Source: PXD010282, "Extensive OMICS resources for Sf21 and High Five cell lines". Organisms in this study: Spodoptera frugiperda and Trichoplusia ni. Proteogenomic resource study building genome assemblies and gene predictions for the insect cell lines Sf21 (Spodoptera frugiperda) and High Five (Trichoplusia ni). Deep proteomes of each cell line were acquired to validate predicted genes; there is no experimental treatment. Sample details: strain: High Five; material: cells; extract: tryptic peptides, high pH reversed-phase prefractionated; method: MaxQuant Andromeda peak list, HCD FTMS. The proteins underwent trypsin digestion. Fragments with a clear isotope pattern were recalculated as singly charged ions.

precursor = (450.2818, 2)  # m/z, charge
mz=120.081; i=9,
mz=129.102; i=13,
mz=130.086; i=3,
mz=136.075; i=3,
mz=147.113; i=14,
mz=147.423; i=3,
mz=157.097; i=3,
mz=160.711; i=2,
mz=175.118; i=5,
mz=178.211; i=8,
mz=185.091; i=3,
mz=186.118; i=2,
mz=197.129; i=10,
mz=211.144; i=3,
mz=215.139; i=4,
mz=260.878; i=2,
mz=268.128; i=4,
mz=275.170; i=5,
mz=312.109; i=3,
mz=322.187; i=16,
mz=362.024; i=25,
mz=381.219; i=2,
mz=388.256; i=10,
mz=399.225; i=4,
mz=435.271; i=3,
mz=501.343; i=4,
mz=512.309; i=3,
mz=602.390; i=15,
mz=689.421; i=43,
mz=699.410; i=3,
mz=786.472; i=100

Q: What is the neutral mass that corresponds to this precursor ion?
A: 898.549 Da; that is (m/z − 1.00728) times 2.

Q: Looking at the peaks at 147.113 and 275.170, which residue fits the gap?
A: Gap of 128.057 observed, consistent with residue mass 128.059 for glutamine (Q).

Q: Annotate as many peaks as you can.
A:
y1-H2O 129.10
y1-NH3 130.09
y1 147.11
internal-PS-CO 157.10
internal-PS 185.09
internal-TL-H2O 197.13
b2 211.14
internal-TL 215.14
y2 275.17
b4-H2O 381.22
y3 388.26
b4 399.23
y4 501.34
b5 512.31
y5 602.39
y6 689.42
y7 786.47

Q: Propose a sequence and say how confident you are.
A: IPSTLLQK
Match probability: 99%

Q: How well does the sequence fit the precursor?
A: The error is +0.3 ppm, given a calculated m/z of 450.2817.